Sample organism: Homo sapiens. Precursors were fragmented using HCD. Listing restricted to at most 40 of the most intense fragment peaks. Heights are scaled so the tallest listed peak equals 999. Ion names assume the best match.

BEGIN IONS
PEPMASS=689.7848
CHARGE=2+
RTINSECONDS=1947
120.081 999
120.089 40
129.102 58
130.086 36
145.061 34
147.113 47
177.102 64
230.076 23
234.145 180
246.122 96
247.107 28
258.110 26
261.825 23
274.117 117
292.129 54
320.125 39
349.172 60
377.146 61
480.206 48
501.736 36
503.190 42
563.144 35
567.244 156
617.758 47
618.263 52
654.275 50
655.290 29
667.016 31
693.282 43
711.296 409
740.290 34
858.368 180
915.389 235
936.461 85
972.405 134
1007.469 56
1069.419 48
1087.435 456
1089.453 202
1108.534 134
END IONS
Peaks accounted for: {"y(1)": 147.11, "y(2)": 234.15, "y(3)": 349.17, "y(4)": 480.21, "y(5)": 567.24, "y(6)": 654.28, "y(7)": 711.30, "y(8)": 858.37, "y(9)": 915.39, "y(10)": 972.41, "y(11)": 1087.44, "y(12)++": 617.76, "b(2)": 145.06, "b(3)": 292.13, "y(1)-H2O": 129.10, "y(1)-NH3": 130.09, "y(7)-H2O": 693.28, "y(11)-H2O": 1069.42, "b(3)-H2O": 274.12, "b(6)-H2O": 503.19, "int(N(deam)GG)": 230.08, "int(GFN(deam))": 320.13, "int(GFN(deam)G)": 377.15, "immonium F": 120.08, "y(12)++ isotope": 618.26}
Leading candidate: SGFN(deam)GGFGSSMDSK [0.99]
PTMs: deamidation on N4
Theoretical neutral mass: 1377.5507 Da
Matched intensity: 80%
Protein match: TAR DNA-binding protein 43 (TARDBP, Q13148)
Residues: 395-408
Species: Homo sapiens
Observed mass: 1377.555 Da
Order taken from the database: S1-G2